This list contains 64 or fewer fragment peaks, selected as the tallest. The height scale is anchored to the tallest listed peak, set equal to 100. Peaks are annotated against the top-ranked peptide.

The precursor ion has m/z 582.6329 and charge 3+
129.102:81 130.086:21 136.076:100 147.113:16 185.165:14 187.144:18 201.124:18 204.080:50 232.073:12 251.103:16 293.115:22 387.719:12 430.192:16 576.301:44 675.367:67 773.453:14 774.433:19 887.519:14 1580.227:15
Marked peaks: 129.102 y1-H2O, 130.086 y1-NH3, 136.076 Y immonium, 147.113 y1, 204.080 a2, 232.073 b2, 251.103 SY internal, 387.719 y7²⁺, 430.192 ADKD internal, 576.301 y5, 675.367 y6, 774.433 y7, 887.519 y8
Match: C(+57.02)ASYLYTLVVADKDK
Confidence in the match: 0.90
Chemical formula: C78H124N18O25S
Calculated mass: 1744.8706 Da
Error: +3.6 ppm
Explained intensity: 82%
Bonds covered: 6 of 14
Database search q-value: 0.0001
Species: Caenorhabditis elegans
Residues the ladder does not order: C1-A2, S3-T7, A11-D14

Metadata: The sample was obtained from Caenorhabditis elegans. Recorded for this sample: material: whole animals, neuronal proteins labelled by TurboID; genotype: pkc-1(nj3) loss of function; pan-neuronal TurboID; time: young adult; extract: streptavidin-enriched proteins, total peptides. The proteins were cleaved with trypsin. Tandem mass spectra were obtained on Q Exactive HF by means of HCD fragmentation.